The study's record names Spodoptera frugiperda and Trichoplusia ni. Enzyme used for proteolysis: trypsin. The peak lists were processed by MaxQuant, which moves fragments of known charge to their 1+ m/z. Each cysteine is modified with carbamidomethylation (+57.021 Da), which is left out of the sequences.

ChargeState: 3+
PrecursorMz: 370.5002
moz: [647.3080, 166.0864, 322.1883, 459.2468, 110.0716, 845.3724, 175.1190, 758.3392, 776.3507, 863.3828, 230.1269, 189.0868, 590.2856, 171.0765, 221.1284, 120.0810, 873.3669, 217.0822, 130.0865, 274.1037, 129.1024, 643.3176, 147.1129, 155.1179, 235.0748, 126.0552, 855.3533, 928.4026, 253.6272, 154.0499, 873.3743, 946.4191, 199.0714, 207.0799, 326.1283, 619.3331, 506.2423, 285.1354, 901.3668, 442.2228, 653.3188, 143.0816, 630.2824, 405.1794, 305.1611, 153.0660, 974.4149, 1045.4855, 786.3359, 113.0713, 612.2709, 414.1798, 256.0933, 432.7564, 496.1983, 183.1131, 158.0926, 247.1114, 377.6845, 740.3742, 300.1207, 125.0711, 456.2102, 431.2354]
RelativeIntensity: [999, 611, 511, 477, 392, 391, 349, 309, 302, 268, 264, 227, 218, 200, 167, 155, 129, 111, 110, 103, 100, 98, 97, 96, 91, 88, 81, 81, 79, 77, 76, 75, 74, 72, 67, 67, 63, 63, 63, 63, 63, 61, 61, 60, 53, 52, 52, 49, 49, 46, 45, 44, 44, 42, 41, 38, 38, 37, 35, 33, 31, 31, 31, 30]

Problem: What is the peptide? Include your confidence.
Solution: VM(ox)SEGMHFR
Match probability: 99%

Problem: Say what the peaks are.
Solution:
110.0716	immonium H
120.0810	immonium F
158.0926	y1-NH3
175.1190	y1
183.1131	b2-CH4SO
189.0868	int SE-CO
199.0714	int SE-H2O
207.0799	int M(ox)S-CO
217.0822	int SE
230.1269	y3^2
235.0748	int M(ox)S
247.1114	b2
256.0933	int SEG-H2O
274.1037	int SEG
285.1354	int HF
305.1611	y2-NH3
322.1883	y2
326.1283	int GMH
442.2228	y3-NH3
456.2102	b5-CH4SO
459.2468	y3
590.2856	y4
630.2824	y5-NH3
647.3080	y5
758.3392	y6-H2O
776.3507	y6
845.3724	y7-H2O
863.3828	y7
946.4191	y8-CH4SO

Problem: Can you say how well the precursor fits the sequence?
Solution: Error -0.6 ppm vs. calculated m/z 370.5004.

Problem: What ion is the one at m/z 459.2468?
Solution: m/z: 459.2468 | Ion: y3 | Description: the last 3 residues (HFR), charge 1+

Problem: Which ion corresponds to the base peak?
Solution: The ion observed at m/z 647.3080 is y5. It represents the last 5 residues (GMHFR), charge 1+.

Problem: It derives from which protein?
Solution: Prohibitin (LOC126910725, H6T598, Spodoptera frugiperda), residues 64 to 72; the same sequence is also encoded elsewhere (other genes: 2).